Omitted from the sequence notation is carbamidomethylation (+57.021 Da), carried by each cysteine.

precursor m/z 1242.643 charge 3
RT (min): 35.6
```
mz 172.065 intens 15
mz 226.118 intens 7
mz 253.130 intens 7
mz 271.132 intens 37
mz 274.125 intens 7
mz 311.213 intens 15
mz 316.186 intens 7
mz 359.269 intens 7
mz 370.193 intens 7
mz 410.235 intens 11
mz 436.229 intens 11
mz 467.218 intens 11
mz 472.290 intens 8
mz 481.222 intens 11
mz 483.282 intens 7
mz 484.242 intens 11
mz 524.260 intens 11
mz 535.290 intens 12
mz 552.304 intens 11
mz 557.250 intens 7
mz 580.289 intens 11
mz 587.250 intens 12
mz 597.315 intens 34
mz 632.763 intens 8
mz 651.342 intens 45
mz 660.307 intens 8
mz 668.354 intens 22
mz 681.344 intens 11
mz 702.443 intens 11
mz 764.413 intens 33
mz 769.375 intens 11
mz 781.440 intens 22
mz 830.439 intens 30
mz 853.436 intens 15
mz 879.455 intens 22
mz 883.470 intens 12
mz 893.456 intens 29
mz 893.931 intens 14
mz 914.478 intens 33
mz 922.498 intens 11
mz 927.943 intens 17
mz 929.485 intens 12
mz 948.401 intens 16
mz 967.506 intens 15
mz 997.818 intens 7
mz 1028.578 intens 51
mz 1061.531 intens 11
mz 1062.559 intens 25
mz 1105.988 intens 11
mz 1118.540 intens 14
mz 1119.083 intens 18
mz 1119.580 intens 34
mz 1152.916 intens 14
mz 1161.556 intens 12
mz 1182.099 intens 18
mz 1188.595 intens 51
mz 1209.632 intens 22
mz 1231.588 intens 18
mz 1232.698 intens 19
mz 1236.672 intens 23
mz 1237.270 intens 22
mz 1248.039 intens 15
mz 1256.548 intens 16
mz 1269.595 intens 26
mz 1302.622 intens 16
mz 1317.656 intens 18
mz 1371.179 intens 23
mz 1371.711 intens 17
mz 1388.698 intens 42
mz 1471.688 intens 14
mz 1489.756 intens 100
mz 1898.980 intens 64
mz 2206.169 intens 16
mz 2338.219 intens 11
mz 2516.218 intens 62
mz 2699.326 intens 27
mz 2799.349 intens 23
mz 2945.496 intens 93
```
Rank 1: GNVVNLALGFSHPVDHQLPAGITAECPTQTEIVLK (99%)
Calculated mass: 3724.9247 Da
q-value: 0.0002
Source protein: Large ribosomal subunit protein uL6 (rplF, A6TEV7)
Protein positions: 100-134
Fragment matches: 1489.756 [y13+]; 2945.496 [y27+]; 1898.980 [b18+]; 1028.578 [y9+]; 1188.595 [y10+]; 651.342 [b7-NH3+]; 1388.698 [y12+]; 271.132 [b3+]; 1119.580 [b22++ isotope]; 597.315 [b6+]; 914.478 [y17++]; 764.413 [b8-NH3+]; 830.439 [y15++]; 893.456 [b17++]; 1062.559 [b21++]; 1371.179 [y25++]; 1236.672 [prec-H2O+++]; 781.440 [b8+]; 1209.632 [b12+]; 668.354 [b7+]; 1317.656 [y11+]; 1119.083 [b22++]; 1371.711 [y12-NH3+]; 2206.169 [y20+]; 967.506 [b10-H2O+]; 1471.688 [y13-H2O+]; 702.443 [y6+]; 2338.219 [b23+]; 410.235 [QLPA internal]; 467.218 [b5-NH3+]; 484.242 [b5+]; 580.289 [b6-NH3+]; 557.250 [PTQTE internal]; 226.118 [PAG internal]; 253.130 [b3-H2O+]; 359.269 [y3+]

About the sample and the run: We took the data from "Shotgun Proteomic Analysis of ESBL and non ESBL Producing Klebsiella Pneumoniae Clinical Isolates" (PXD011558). Derived from Klebsiella pneumoniae subsp. pneumoniae KP5-1. Peptides were generated by digestion with trypsin. Measurements were performed with TripleTOF 5600 as the instrument.